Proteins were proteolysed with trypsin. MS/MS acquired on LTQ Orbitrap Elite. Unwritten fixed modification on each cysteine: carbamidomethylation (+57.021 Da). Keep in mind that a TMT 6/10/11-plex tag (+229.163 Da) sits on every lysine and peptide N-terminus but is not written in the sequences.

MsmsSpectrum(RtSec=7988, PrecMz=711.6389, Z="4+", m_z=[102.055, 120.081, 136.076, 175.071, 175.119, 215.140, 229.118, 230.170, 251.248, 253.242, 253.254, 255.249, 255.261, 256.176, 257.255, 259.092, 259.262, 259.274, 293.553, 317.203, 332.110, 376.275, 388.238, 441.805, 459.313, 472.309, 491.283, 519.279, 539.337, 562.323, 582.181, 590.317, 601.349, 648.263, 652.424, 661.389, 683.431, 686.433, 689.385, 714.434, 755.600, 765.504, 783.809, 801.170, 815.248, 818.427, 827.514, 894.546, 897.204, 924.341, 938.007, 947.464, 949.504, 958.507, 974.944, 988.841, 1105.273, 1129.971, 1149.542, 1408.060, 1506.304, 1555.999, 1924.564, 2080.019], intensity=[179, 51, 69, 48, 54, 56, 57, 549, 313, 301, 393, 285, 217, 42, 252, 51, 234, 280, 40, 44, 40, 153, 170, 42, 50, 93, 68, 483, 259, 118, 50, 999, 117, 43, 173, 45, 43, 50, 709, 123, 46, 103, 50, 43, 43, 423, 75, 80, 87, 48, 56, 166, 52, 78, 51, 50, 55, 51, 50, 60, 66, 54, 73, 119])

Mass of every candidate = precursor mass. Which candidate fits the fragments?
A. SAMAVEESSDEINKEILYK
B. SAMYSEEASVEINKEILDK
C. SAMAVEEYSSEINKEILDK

SAMAVEESSDEINKEILYK, listed as A. b and y ions that find a matching peak: 13 for A, 4 for B and 8 for C.

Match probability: 99%
Fragment ions:
| m/z | ion |
|---|---|
| 102.055 | E immonium |
| 136.076 | Y immonium |
| 175.071 | internal SS |
| 229.118 | internal VE |
| 230.170 | intact tag |
| 259.092 | internal EE |
| 317.203 | b1 |
| 332.110 | internal SDE |
| 376.275 | y1 |
| 388.238 | b2 |
| 472.309 | internal NK |
| 491.283 | a3 |
| 519.279 | b3 |
| 539.337 | y2 |
| 562.323 | a4 |
| 590.317 | b4 |
| 601.349 | internal NKE |
| 652.424 | y3 |
| 661.389 | a5 |
| 683.431 | y7^2 |
| 689.385 | b5 |
| 714.434 | internal EINK |
| 765.504 | y4 |
| 818.427 | b6 |
| 894.546 | y5 |
| 947.464 | b7 |